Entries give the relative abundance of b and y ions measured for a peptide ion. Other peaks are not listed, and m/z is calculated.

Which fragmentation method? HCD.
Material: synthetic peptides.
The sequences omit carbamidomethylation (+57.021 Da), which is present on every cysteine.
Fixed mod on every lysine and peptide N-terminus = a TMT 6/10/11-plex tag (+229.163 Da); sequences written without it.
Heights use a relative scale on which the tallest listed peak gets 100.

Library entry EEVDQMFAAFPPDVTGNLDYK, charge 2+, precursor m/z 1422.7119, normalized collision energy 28
376.276 5 y1
488.255 4 b2
539.339 23 y2
587.324 4 b3
654.366 5 y3
702.351 23 b4
830.409 7 b5
938.514 8 y6
961.450 14 b6
1039.562 6 y7
1108.518 14 b7
1138.631 11 y8
1179.555 22 b8
1250.592 45 b9
1253.657 4 y9
1350.710 9 y10
1397.661 94 b10
1447.763 100 y11
1594.831 15 y12
1665.869 7 y13

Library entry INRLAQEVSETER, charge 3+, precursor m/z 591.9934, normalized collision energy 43
175.119 100 y1
304.162 6 y2
307.203 16 b3^2+
343.254 27 b1
363.745 3 b4^2+
399.263 7 b5^2+
405.209 26 y3
457.297 17 b2
463.293 11 b6^2+
527.814 38 b7^2+
534.252 6 y4
577.348 13 b8^2+
613.398 3 b3
620.864 12 b9^2+
621.284 25 y5
685.385 8 b10^2+
716.363 2 y12^2+
720.352 19 y6
797.519 2 b5
800.431 4 b12^2+
849.395 9 y7
925.578 2 b6
977.453 6 y8
1048.491 8 y9
1054.621 3 b7
1161.575 4 y10

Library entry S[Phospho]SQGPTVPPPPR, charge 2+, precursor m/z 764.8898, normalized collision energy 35
175.119 9 y1
272.172 5 y2
369.224 14 y3
397.169 15 b1
466.277 20 y4
484.201 2 b2
563.330 100 y5
612.259 8 b3
662.398 6 y6
669.281 8 b4
763.446 2 y7
860.499 11 y8
867.381 2 b6
917.520 16 y9
966.450 5 b7
1045.579 4 y10
1132.611 12 y11

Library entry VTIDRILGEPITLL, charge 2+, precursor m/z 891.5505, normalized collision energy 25
245.186 4 y2
329.239 13 b1
346.234 5 y3
430.286 3 b2
520.837 3 b7^2+
543.370 2 b3
556.370 24 y5
613.869 32 b9^2+
658.397 17 b4
662.395 4 b10^2+
685.413 1 y6
718.937 33 b11^2+
742.435 3 y7
769.461 61 b12^2+
814.498 2 b5
826.003 100 b13^2+
855.519 1 y8
927.582 3 b6
1040.667 7 b7
1097.688 2 b8
1124.704 12 y10
1226.731 17 b9
1352.815 2 y12
1436.867 6 b11
1453.862 7 y13
1537.915 1 b12

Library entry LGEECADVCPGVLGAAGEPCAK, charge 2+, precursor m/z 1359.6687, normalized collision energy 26
343.254 8 b1
376.276 17 y1
400.276 2 b2
447.313 8 y2
529.318 9 b3
607.344 2 y3
658.361 12 b4
704.396 100 y4
818.392 6 b5
833.439 7 y5
889.429 8 b6
890.460 27 y6
961.497 18 y7
1004.456 38 b7
1032.535 7 y8
1089.556 22 y9
1103.524 27 b8
1202.640 19 y10
1263.555 38 b9
1455.783 25 y13
1516.697 11 b12
1615.813 8 y14
1629.781 6 b13
1714.882 5 y15

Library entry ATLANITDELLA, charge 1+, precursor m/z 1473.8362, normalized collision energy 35
301.207 32 b1
402.255 59 b2
515.339 60 b3
586.376 68 b4
700.419 100 b5
813.503 27 b6
914.551 9 b7
1029.578 34 b8
1158.620 24 b9
1271.704 6 b10
1384.788 1 b11

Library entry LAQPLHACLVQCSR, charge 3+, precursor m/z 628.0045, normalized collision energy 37
175.119 12 y1
262.151 3 y2
343.254 12 b1
414.291 30 b2
422.182 4 y3
445.276 15 b6^2+
480.795 9 b7^2+
542.350 100 b3
550.240 9 y4
560.810 9 b8^2+
565.763 7 y9^2+
617.352 3 b9^2+
622.305 2 y10^2+
639.403 9 b4
649.309 15 y5
666.887 2 b10^2+
752.487 45 b5
762.393 12 y6
889.546 2 b6
922.423 31 y7
993.460 41 y8
1130.519 16 y9
1243.603 3 y10
1340.656 3 y11

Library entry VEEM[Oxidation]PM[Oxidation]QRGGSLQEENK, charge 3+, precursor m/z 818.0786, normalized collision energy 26
329.239 75 b1
376.276 53 y1
438.735 3 y5^2+
458.281 69 b2
490.319 72 y2
587.324 100 b3
619.361 59 y3
631.807 6 b8^2+
673.865 12 y10^2+
734.359 53 b4
737.894 31 y11^2+
748.404 56 y4
859.938 31 y13^2+
876.462 41 y5
917.437 12 b14^2+
933.456 6 y14^2+
989.547 28 y6
997.977 9 y15^2+
1062.499 12 y16^2+
1133.600 12 y8
1190.621 62 y9

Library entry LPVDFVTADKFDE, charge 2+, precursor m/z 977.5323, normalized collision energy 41
343.254 100 b1
440.307 10 b2
539.375 6 b3
654.402 37 b4
767.414 31 y4
801.471 9 b5
882.441 8 y5
900.539 4 b6
953.478 7 y6
1001.587 2 b7
1054.525 11 y7
1153.594 5 y8
1187.651 2 b9
1300.662 3 y9
1415.689 1 y10
1611.810 2 y12